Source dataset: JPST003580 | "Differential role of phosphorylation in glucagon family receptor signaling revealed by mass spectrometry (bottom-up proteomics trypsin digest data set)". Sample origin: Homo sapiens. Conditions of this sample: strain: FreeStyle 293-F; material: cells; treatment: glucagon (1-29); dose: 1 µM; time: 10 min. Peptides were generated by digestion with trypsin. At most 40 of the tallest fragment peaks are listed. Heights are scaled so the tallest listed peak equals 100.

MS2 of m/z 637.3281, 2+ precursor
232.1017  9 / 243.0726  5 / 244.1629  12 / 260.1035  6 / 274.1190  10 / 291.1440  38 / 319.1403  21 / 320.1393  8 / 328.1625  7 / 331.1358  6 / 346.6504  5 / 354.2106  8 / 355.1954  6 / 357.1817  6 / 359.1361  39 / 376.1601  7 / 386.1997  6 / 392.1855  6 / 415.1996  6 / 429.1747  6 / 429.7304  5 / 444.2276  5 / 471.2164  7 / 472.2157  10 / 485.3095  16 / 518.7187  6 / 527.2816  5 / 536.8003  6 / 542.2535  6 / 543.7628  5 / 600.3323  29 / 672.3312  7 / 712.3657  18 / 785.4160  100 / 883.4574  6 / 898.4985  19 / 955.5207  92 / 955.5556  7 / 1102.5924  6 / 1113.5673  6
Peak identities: 244.16 (y2), 291.14 (a2), 319.14 (b2), 354.21 (y3-H2O), 355.20 (y3-NH3), 359.14 (b3-NH3), 376.16 (b3), 472.22 (b4-NH3), 485.31 (y4), 600.33 (y5), 785.42 (y7), 898.50 (y8), 955.52 (y9), 1102.59 (y10)
Match: [+57.0215]-NFGIGQDIQPK (likely, 80%) or something unlisted (long shot, 20%)